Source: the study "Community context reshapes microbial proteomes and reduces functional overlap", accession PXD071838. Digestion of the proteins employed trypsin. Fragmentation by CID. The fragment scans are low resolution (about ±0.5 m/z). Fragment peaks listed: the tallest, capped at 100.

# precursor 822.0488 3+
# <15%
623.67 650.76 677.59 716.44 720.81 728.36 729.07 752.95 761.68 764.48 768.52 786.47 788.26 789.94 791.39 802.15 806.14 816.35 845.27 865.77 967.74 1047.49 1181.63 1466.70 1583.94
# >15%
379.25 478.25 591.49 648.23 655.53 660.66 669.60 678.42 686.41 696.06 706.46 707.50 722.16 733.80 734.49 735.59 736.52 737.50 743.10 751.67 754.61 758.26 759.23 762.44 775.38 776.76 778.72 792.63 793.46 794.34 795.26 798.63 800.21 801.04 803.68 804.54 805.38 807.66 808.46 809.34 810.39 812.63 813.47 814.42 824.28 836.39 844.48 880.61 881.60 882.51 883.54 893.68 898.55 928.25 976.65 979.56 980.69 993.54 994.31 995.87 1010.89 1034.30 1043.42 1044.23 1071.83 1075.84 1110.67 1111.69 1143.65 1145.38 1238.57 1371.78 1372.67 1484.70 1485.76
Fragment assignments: 379.25 -> y3; 478.25 -> y4; 591.49 -> y5; 706.46 -> y6; 793.46 -> y7; 880.61 -> y8; 979.56 -> y9; 893.68 -> y16(2+); 1010.89 -> y18(2+); 678.42 -> b7; 898.55 -> b9; 1371.78 -> b13; 686.41 -> b13(2+); 1484.70 -> b14; 743.10 -> b14(2+); 792.63 -> b15(2+); 993.54 -> b19(2+); 1043.42 -> b20(2+); 1071.83 -> b21(2+); 1466.70 -> b14-H2O; 881.60 -> y8 13C; 980.69 -> y9 13C; 1372.67 -> b13 13C
Rank 1: AAATESFGYNTEEIVSSDIVGM(+15.99)R with an M+1 precursor (uncertain, 60%); alternatively AAATESFGYN(+0.98)TEEIVSSDIVGM(+15.99)R (outside chance, 25%)
Protein's organism: Butyrivibrio fibrisolvens